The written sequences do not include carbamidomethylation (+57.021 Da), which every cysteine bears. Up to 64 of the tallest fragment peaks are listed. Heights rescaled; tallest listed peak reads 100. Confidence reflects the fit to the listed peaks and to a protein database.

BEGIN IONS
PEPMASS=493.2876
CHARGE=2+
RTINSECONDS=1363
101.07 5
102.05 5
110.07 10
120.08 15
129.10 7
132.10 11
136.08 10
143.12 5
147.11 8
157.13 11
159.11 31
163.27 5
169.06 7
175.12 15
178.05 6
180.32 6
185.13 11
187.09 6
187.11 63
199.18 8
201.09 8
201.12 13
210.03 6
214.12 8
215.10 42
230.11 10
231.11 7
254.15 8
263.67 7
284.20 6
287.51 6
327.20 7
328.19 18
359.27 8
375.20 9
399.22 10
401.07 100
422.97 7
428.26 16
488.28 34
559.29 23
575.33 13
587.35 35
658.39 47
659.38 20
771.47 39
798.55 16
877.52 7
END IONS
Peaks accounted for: 175.12 [y1 +R], 375.20 [y3 +AE], 488.28 [y4 +L], 587.35 [y5 +V], 658.39 [y6 +A], 771.47 [y7 +L], 215.10 [b2 +DV], 328.19 [b3 +L], 399.22 [b4 +A], 187.11 [a2], 157.13 [int LA-CO], 185.13 [int LA], 201.09 [int AE], 284.20 [int VLA], 102.05 [E immonium]
Proposed sequence: DVLAVLAER [0.99]
Modified residues: none | Elemental formula: C43H76N12O14 | Theoretical neutral mass: 984.5604 Da | Cleavages seen: 6 of 8 | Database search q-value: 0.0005 | Protein match: Coiled-coil domain-containing protein 15 (CCDC15, Q0P6D6) | Location: 27-35 | Taxon: Homo sapiens | Order not shown by the fragments: D1-V2, A7-E8

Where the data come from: Sample from Homo sapiens. Experimental condition: material: sperm; extract: acid-extracted protamines, gel bands of protamine 1 and 2. Protein cleavage by trypsin. Instrument for these spectra: Orbitrap Fusion Lumos.